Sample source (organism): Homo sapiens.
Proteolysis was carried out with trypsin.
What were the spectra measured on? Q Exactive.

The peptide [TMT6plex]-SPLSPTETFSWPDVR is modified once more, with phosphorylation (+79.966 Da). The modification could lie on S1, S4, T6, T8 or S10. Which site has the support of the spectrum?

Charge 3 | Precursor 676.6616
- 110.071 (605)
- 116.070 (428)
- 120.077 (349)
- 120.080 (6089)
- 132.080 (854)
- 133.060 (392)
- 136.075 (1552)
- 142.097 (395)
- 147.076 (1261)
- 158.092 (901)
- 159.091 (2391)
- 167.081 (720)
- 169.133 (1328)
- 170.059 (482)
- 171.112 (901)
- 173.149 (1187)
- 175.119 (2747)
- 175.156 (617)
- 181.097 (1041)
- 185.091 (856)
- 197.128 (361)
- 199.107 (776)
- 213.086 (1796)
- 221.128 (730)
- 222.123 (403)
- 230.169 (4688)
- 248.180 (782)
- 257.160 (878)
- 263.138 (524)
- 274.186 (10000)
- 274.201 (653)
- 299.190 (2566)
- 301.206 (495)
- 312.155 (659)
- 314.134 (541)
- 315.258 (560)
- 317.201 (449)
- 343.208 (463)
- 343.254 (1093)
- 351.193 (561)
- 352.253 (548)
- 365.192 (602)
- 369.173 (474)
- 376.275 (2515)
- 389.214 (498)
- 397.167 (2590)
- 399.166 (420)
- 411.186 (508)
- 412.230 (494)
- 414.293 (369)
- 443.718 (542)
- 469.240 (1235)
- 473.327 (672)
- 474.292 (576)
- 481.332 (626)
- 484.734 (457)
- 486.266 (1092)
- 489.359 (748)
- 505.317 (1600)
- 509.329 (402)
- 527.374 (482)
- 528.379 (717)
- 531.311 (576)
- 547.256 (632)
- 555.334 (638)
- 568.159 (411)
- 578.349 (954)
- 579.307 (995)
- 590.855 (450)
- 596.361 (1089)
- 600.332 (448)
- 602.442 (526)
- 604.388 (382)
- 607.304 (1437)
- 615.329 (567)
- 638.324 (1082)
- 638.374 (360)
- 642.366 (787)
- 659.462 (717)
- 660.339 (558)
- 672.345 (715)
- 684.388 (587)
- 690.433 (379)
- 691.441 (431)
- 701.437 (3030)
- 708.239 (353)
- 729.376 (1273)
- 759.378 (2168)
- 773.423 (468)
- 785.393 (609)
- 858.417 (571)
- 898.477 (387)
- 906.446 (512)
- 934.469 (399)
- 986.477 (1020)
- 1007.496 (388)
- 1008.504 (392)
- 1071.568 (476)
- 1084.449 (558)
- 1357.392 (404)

The answer is S1, corresponding to [TMT6plex]-S[Phospho]PLSPTETFSWPDVR. S1 accounts for b1 at 397.167 and b3 at 607.304, which S4 cannot do. For b1 at 397.167 and b3 at 607.304, S1 gives a match and placement on T6 gives none. Supporting ion data: b1 at 397.167, b3 at 607.304 and y8 at 1007.496. Fit: S1, not T8.

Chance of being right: 0.98
Ions assigned: 120.080 immonium F, 158.092 y1-NH3, 159.091 immonium W, 175.119 y1, 230.169 whole tag, 257.160 y2-NH3, 274.186 y2, 312.155 PDV internal, 369.173 a1, 389.214 y3, 397.167 b1, 399.166 WPD internal, 469.240 y4-NH3, 486.266 y4, 509.329 b3-H3PO4, 579.307 a3, 596.361 b4-H3PO4, 607.304 b3, 672.345 y5, 759.378 y6, 906.446 y7, 1007.496 y8, 1008.504 y8 13C